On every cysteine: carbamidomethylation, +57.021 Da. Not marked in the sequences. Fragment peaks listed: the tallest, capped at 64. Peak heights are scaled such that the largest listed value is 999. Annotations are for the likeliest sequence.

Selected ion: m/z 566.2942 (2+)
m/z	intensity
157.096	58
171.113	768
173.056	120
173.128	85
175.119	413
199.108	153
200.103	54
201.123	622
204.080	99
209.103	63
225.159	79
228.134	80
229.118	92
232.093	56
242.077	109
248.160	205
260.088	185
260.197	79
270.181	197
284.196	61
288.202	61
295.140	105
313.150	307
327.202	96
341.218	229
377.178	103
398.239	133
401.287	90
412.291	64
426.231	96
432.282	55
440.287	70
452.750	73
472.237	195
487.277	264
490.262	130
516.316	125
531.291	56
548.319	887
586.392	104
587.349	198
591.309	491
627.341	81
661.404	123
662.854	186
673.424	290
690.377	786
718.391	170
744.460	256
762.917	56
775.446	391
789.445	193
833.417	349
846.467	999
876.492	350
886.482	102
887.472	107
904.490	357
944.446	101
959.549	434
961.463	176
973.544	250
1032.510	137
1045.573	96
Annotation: y1 175.119, y2 288.202, y3 401.287, y4 516.316, y5 587.349, y6 718.391, y7 833.417, y9 1032.510, b2 171.113, y8-NH3 944.446, y8-H2O++ 472.237
Best hit: VAQDMADILR (confidence 99%)
Modified residues: none | Chemical formula: C47H82N14O16S | Theoretical neutral mass: 1130.5754 Da | Precursor mass error: -1.4 ppm | Source protein: Fructose-1,6-bisphosphate aldolase/phosphatase (fbp, O67659) | Location: 321-330 | Protein's organism: Aquifex aeolicus | Observed mass: 1130.574 Da | Stretches of unproven order: none

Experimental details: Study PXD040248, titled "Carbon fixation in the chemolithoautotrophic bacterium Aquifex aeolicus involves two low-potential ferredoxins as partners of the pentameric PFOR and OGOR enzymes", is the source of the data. Sample origin: Aquifex aeolicus. Protease for the digest: trypsin. Which instrument and fragmentation? Q Exactive and HCD.